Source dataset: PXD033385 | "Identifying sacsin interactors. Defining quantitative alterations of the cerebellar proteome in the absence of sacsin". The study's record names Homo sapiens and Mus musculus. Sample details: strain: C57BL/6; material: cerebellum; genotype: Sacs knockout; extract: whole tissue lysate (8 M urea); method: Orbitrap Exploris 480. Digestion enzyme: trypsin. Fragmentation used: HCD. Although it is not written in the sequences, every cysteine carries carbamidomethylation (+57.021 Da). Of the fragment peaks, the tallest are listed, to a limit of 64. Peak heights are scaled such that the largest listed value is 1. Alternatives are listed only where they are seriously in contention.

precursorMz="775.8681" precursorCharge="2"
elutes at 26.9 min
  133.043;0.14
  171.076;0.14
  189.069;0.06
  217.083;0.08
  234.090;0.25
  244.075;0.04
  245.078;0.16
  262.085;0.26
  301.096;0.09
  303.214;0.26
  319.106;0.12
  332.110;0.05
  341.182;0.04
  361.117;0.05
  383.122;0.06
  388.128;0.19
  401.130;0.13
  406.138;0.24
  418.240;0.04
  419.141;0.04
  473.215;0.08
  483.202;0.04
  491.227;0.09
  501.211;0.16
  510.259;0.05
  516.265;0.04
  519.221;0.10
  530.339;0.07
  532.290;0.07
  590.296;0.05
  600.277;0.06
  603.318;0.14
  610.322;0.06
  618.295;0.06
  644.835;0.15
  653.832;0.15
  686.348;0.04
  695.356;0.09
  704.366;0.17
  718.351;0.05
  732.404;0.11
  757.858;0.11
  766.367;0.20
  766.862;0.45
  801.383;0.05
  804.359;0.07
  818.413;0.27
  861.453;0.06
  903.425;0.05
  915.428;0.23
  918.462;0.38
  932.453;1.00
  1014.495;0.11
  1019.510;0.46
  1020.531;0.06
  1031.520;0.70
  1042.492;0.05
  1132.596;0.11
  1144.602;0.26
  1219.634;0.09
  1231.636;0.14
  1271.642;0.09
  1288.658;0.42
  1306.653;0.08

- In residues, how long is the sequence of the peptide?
  Number of residues: 14.

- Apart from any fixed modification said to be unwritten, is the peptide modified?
  No, none.

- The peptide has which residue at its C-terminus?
  Lysine (K)

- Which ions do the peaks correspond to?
  217.08	a2
245.08	b2
303.21	y2
332.11	b3
401.13	b4-H2O
419.14	b4
510.26	y9++
530.34	y4
610.32	y11++
644.84	y12-H2O++
653.83	y12++
718.35	y13++
732.40	y6
766.86	parent-H2O++
861.45	y7
918.46	y8
1019.51	y9
1132.60	y10
1219.63	y11
1288.66	y12-H2O
1306.65	y12

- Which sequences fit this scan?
  DESSLTGESDQVRK
Match probability: 99%

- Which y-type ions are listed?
  y2, y4, y6, y7, y8, y9, y10, y11, y12 and y13.

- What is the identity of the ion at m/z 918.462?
  Ion: y8. m/z: 918.462. Corresponds to the last 8 residues (GESDQVRK), charge 1+.

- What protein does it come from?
  Plasma membrane calcium-transporting ATPase 2 (ATP2B2, Q01814, Homo sapiens), residues 237 to 250 (shared; other genes: 1).